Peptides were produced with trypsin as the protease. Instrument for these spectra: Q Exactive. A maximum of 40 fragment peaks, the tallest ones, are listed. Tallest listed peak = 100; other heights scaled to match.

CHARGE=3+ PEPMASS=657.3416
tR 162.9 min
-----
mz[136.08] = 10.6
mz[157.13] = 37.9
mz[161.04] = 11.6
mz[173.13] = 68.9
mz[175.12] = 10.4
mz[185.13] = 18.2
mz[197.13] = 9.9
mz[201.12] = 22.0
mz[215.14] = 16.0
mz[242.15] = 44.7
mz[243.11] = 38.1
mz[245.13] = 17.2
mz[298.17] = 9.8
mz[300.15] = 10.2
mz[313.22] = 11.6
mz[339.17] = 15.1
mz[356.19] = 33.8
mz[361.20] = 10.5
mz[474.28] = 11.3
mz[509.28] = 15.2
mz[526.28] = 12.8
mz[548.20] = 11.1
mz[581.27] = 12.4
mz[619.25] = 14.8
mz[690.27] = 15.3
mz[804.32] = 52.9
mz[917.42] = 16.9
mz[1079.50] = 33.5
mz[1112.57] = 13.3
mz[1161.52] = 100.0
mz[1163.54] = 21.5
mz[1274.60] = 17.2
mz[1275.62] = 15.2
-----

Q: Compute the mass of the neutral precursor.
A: 1969.003 Da, calculated as (m/z − 1.00728) × 3.

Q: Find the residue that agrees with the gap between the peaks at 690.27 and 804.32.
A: The match is asparagine (N): gap 114.05, residue mass 114.04.

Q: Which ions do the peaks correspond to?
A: a2 (157.13) | y1 (175.12) | b2 (185.13) | b3 (242.15) | NQ internal (243.11) | y2-NH3 (245.13) | NQL internal (356.19) | y4 (548.20) | y10²⁺ (581.27) | y5 (619.25) | y6 (690.27) | y7 (804.32) | y10 (1161.52) | y11 (1274.60)

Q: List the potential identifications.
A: {"ALGVNQLLPFINAAC(+45.99)HSR": "99%"}

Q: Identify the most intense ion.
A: Peak m/z 1161.52 -> y10: the last 10 residues (PFINAACHSR), charge 1+.

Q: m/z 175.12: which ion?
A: Ion y1 is the peak at m/z 175.12: the last residue (R), charge 1+.